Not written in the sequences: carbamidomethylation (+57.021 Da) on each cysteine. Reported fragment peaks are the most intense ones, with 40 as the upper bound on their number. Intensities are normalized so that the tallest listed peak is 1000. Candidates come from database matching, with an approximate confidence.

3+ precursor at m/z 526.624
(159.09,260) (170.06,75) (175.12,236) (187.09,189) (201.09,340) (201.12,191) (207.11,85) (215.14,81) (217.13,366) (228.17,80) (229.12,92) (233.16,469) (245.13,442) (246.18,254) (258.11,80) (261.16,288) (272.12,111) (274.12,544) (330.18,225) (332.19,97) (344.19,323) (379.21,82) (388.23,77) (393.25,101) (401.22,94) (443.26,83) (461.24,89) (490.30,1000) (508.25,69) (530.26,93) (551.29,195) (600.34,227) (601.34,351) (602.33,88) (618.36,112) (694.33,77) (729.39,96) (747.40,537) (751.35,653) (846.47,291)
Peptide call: FLAEASLVEQPFVK
Probability correct: 0.99
Close rivals: -
Molecular formula: C75H116N16O21
Theoretical neutral mass: 1576.8501 Da
Matched intensity: 62%
Source protein: Elongation factor Ts (tsf, O82851)
Position in protein: 227-240
Protein's organism: Pseudomonas aeruginosa
Observed mass: 1576.850 Da
Order taken from the database: F1-L2, A5-L7, V13-K14
Assignments:
m/z 201.09: int. AE
m/z 201.12: int. SL
m/z 217.13: int. PF-CO
m/z 228.17: y2-H2O
m/z 229.12: int. VE
m/z 233.16: a2
m/z 245.13: int. PF
m/z 246.18: y2
m/z 258.11: int. EQ
m/z 261.16: b2
m/z 272.12: int. AEA
m/z 332.19: b3
m/z 344.19: int. PFV
m/z 393.25: y3
m/z 461.24: b4
m/z 490.30: y4
m/z 601.34: y5-NH3
m/z 618.36: y5
m/z 729.39: y6-H2O
m/z 747.40: y6
m/z 846.47: y7

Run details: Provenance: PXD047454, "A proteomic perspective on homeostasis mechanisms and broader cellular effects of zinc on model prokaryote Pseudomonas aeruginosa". Material from Pseudomonas aeruginosa PAO1 was analysed. The sample: material: cells; medium: M9 minimal medium; time: 16 h (mid-log phase). The peptides result from digestion with trypsin. MS used: Q Exactive.